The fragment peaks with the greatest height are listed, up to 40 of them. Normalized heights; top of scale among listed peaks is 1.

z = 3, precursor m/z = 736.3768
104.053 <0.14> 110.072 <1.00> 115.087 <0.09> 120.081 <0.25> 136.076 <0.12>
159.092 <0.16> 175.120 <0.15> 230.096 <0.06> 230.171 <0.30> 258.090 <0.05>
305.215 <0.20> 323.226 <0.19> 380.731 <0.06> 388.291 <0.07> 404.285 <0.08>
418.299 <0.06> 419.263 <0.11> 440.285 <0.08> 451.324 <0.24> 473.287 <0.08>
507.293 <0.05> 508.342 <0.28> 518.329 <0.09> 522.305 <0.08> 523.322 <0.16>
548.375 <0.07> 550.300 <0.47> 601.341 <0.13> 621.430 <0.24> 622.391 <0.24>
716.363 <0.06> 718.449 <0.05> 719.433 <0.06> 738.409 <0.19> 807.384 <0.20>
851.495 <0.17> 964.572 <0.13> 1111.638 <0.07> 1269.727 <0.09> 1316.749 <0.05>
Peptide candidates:
1. (+304.21)-GGMPC(+57.02)MGTFLLHQGIQR	90%
PTMs: a TMTpro tag on the N-terminus and carbamidomethylation on C5 | Calculated mass: 2206.1134 Da | Share of listed intensity explained: 56% | Neutral mass: 2206.109 Da | Order taken from the database: G1-G2, P4-C5, G7-T8, G14-Q16
Peak labels: 104.053 is imm. M, 110.072 is imm. H, 120.081 is imm. F, 175.120 is y1, 230.096 is PC(+57.02)-CO internal, 258.090 is PC(+57.02) internal, 305.215 is tag ion, 419.263 is b2, 473.287 is y4, 522.305 is a3, 550.300 is b3, 601.341 is y5, 738.409 is y6, 807.384 is b5, 851.495 is y7, 964.572 is y8, 1111.638 is y9, 1269.727 is y11

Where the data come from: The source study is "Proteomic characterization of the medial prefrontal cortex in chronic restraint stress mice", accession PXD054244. The sample comes from Mus musculus. The digestion used trypsin. MS instrument: Orbitrap Fusion Lumos.